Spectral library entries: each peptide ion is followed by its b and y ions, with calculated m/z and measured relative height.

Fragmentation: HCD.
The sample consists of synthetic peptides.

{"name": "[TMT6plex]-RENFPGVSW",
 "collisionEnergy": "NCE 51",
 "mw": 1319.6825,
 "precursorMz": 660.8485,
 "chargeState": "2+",
 "MZ": [205.097, 629.357, 386.271, 292.129, 437.243, 515.314, 776.425, 930.500, 465.753, 873.478, 388.716],
 "y": [100, 61, 41, 27, 24, 22, 22, 20, 16, 14, 10],
 "ann": ["y1", "b3", "b1", "y2", "b5++", "b2", "b4", "b6", "b6++", "b5", "b4++"]}

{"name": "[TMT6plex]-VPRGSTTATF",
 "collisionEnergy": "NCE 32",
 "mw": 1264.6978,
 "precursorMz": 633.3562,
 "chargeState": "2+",
 "MZ": [550.817, 937.474, 329.239, 500.293, 267.134, 166.086, 999.578, 464.774, 414.250, 1100.626, 928.541, 363.727, 582.393, 338.171, 827.494],
 "y": [100, 50, 45, 42, 39, 23, 16, 15, 6, 6, 5, 3, 3, 2, 1],
 "ann": ["b9++", "y9", "b1", "b8++", "y2", "y1", "b8", "b7++", "b6++", "b9", "b7", "b5++", "b3", "y3", "b6"]}

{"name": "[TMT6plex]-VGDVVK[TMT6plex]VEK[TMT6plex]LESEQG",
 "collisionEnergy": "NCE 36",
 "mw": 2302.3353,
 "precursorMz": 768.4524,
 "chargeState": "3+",
 "MZ": [501.287, 329.239, 902.035, 642.900, 988.059, 528.845, 600.355, 699.424, 1019.557, 802.967, 386.260, 578.379, 1148.600, 204.098, 959.549, 942.592, 1247.668, 1284.793, 852.501, 986.108],
 "y": [100, 47, 42, 29, 28, 24, 24, 23, 16, 15, 13, 13, 13, 12, 12, 10, 9, 9, 8, 8],
 "ann": ["b3", "b1", "y12++", "b8++", "y14++", "b6++", "b4", "b5", "y7", "y10++", "b2", "b7++", "y8", "y2", "y13++", "b11++", "y9", "b8", "y11++", "b12++"]}

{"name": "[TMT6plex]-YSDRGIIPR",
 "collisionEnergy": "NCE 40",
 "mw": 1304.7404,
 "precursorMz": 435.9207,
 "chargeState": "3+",
 "MZ": [175.119, 272.172, 555.361, 595.292, 356.235, 404.711, 385.256, 393.234, 461.253, 480.266, 376.200, 498.340, 457.264, 517.795, 413.748, 921.499, 136.589, 808.415],
 "y": [100, 79, 74, 63, 51, 44, 43, 35, 32, 27, 25, 18, 14, 7, 4, 4, 2, 2],
 "ann": ["y1", "y2", "y5", "b3", "y6++", "b5++", "y3", "b1", "b6++", "b2", "b4++", "y4", "y8++", "b7++", "y7++", "b6", "y2++", "b5"]}